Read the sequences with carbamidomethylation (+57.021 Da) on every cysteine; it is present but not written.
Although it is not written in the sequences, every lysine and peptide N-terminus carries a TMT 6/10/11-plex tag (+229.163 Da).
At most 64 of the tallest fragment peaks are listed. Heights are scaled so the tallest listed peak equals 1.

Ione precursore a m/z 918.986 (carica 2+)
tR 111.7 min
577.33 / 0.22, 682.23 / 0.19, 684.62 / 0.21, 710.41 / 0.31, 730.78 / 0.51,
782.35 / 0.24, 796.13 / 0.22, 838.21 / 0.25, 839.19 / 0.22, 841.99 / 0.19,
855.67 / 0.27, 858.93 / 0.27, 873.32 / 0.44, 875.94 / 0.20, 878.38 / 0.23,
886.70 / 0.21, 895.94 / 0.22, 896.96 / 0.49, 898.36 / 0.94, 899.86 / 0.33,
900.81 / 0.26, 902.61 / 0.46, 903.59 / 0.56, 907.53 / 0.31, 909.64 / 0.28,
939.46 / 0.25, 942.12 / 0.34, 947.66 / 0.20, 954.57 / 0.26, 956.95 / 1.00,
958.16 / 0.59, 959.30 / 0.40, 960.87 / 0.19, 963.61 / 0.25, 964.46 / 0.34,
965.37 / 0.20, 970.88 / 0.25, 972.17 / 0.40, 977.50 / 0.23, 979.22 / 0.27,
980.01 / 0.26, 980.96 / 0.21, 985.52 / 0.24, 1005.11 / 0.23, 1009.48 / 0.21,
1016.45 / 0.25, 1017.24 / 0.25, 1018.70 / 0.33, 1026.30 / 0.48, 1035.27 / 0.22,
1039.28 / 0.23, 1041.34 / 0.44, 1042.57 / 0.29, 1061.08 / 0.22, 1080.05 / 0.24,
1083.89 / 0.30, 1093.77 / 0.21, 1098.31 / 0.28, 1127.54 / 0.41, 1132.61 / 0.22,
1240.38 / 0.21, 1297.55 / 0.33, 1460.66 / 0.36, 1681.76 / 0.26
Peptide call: FYGLYCVQSGGK
Probability correct: 0.99
Could also be: none close
Share of listed intensity explained: 17%; Bond coverage: 6 of 11; Protein match: Phosphatidylinositol 4-phosphate 5-kinase type-1 gamma (PIP5K1C, O60331); Residues: 220-231; Protein's organism: Homo sapiens; Precursor neutral mass: 1835.957 Da; Order not shown by the fragments: G3-L4, C6-V7, S9-K12
Peak assignments: 577.33 is y4, 710.41 is b4, 730.78 is y11++, 873.32 is b5, 964.46 is y7, 965.37 is y7 isotope, 1127.54 is y8, 1132.61 is b7, 1297.55 is y10, 1460.66 is y11

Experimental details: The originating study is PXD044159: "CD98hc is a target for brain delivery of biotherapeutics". Sample source (organism): Homo sapiens. Proteins were cut into peptides with trypsin. Spectra were recorded on Orbitrap Fusion using CID fragmentation. MS2 resolution: low (0.5 m/z tolerance).